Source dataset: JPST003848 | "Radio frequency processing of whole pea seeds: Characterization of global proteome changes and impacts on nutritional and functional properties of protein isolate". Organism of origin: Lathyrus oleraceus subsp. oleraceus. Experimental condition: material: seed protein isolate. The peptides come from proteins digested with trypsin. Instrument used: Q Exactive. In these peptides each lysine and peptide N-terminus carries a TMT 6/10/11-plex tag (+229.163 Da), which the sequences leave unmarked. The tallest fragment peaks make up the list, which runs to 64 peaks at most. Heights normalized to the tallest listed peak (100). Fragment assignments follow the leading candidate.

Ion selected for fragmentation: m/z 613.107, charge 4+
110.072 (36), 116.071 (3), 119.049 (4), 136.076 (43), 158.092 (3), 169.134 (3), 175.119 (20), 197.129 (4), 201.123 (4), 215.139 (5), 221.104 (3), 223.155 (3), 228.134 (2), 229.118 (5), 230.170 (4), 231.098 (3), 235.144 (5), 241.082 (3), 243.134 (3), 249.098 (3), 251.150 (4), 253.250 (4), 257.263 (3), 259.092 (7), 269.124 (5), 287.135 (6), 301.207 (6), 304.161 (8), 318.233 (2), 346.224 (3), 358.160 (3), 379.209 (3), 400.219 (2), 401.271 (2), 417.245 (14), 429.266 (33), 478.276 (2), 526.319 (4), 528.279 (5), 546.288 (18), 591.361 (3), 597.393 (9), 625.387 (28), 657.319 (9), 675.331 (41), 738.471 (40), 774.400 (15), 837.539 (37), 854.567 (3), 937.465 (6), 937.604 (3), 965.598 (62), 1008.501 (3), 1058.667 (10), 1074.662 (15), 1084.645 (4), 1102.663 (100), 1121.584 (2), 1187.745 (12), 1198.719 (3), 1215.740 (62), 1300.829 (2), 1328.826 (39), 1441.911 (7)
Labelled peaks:
1102.663,b8
965.598,b7
1215.740,b9
136.076,imm. Y
675.331,y5
738.471,b5
1328.826,b10
837.539,b6
110.072,imm. H
429.266,b2
625.387,b4
175.119,y1
546.288,y4
1074.662,a8
774.400,y6
417.245,y3
1187.745,a9
657.319,y5-H2O
597.393,a4
304.161,y2
259.092,EE internal
1441.911,b11
937.465,y7
301.207,b1
287.135,y2-NH3
215.139,EI-CO internal
229.118,VE internal
528.279,y4-H2O
251.150,HL internal
230.170,intact tag
201.123,VE-CO internal
526.319,b3
197.129,PV internal
1084.645,b8-H2O
358.160,VEE internal
158.092,y1-NH3
241.082,EE-H2O internal
231.098,EE-CO internal
223.155,HL-CO internal
1008.501,y8
243.134,EI internal
937.604,a7
379.209,QHL internal
169.134,PV-CO internal
1198.719,b9-NH3
228.134,VQ internal
401.271,a2
400.219,y3-NH3
1300.829,a10
1121.584,y9
478.276,LVQH internal
First choice: AQPVLVQHLLLAYVEEIER - very strong
Modifications: only the fixed ones; Formula: C110[13C]4H186N27[15N]O31; Cleavages seen: 18 of 18; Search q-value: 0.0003; Source protein: argininosuccinate lyase (KIW84_051596, A0A9D5AG87); Neutral mass: 2448.399 Da